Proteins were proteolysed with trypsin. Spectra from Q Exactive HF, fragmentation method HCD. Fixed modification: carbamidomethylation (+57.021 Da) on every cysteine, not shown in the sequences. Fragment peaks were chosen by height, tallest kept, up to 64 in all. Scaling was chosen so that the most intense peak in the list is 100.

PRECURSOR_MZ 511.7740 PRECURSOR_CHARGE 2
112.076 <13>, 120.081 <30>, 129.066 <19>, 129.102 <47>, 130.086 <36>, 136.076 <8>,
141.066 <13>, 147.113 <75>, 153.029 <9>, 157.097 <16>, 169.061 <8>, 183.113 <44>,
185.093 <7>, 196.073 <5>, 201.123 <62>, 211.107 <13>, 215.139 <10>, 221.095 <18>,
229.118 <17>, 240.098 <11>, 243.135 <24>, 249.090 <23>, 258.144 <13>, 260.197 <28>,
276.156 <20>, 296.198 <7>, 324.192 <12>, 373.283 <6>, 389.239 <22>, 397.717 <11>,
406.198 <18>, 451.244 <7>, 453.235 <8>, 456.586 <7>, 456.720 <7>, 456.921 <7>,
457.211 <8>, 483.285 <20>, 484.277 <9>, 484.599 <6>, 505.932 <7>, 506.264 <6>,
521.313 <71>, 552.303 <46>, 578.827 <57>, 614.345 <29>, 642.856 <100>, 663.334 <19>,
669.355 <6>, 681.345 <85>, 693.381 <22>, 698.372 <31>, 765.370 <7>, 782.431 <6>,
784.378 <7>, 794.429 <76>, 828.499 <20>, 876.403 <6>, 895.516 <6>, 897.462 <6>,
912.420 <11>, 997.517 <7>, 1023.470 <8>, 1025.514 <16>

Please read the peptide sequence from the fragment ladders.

For precursor m/z 511.7740 and charge 2+: neutral mass 1021.533 Da.

y series read C-terminus first; origin at water plus a proton (19.018):
y1 147.113: +128.095 = K
y2 276.156: +129.043 = E
y3 389.239: +113.083 = L/I
y4 552.303: +163.064 = Y
y5 681.345: +129.042 = E
y6 794.429: +113.084 = L/I
Delta (MH+ - last y): 228.11 = a gap that could be D + L/I, or E + V, or M + P

So far the sequence reads <228.11>LEYLEK, with masses in place of the unread parts. L stands for leucine or isoleucine, which have the same mass.

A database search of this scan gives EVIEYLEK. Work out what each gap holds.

- EV: calculated 228.111, observed 228.11
Peptide mass: 1021.533 Da (calculated).

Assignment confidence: confident
Assignments:
* 129.102 = y_1-H2O
* 130.086 = y_1-NH3
* 136.076 = imm. Y
* 147.113 = y_1
* 201.123 = a_2
* 211.107 = b_2-H2O
* 229.118 = b_2
* 258.144 = y_2-H2O
* 276.156 = y_2
* 324.192 = b_3-H2O
* 389.239 = y_3
* 397.717 = y_6++
* 406.198 = internal-IEY
* 453.235 = b_4-H2O
* 552.303 = y_4
* 663.334 = y_5-H2O
* 681.345 = y_5
* 794.429 = y_6